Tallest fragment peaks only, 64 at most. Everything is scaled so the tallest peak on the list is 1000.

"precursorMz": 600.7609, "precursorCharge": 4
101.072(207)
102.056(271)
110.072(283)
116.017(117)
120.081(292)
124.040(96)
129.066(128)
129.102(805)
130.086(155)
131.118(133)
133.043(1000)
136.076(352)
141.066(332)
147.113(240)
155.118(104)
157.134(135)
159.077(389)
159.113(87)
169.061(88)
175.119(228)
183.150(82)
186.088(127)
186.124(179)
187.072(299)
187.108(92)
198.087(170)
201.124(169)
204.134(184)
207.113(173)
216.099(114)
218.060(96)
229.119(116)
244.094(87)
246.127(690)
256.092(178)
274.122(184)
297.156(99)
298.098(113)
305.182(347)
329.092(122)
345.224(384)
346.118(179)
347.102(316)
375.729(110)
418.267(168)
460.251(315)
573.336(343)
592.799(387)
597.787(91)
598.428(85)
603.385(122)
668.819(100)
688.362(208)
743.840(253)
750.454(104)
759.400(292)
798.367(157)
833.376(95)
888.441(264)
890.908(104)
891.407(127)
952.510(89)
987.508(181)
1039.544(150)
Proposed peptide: GEC(cam)LC(cam)GQC(cam)VC(cam)HSSDFGKITGK - confident
Modified residues: carbamidomethylation on C3, carbamidomethylation on C5, carbamidomethylation on C8 and carbamidomethylation on C10; Error: +0.8 ppm; Taxon: Homo sapiens; Precursor neutral mass: 2399.014 Da
Interpreted peaks:
* 101.072 = Imm-Q
* 102.056 = Imm-E
* 110.072 = Imm-H
* 120.081 = Imm-F
* 129.102 = y1-H2O
* 130.086 = y1-NH3
* 133.043 = Imm-C(cam)
* 147.113 = y1
* 159.077 = a2
* 169.061 = b2-H2O
* 186.124 = y2-H2O
* 187.072 = b2
* 187.108 = y2-NH3
* 201.124 = y4-NH3 2+
* 204.134 = y2
* 305.182 = y3
* 329.092 = b3-H2O
* 346.118 = int C(cam)GQ
* 347.102 = b3
* 375.729 = y7 2+
* 418.267 = y4
* 603.385 = y6
* 668.819 = y12 2+
* 750.454 = y7
* 798.367 = y14 2+
* 890.908 = y16 2+
* 891.407 = y16 2+ 13C
* 952.510 = y9
* 1039.544 = y10

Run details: Species sampled: Homo sapiens. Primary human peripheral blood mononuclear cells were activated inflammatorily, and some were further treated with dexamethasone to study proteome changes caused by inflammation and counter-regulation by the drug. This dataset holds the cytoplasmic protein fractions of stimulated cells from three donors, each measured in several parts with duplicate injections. The sample: material: peripheral blood mononuclear cells; treatment: inflammatory stimulation; extract: cytoplasmic protein fraction; method: Q Exactive, shotgun LC-MS/MS. Protein cleavage by trypsin. Fragmentation used: HCD.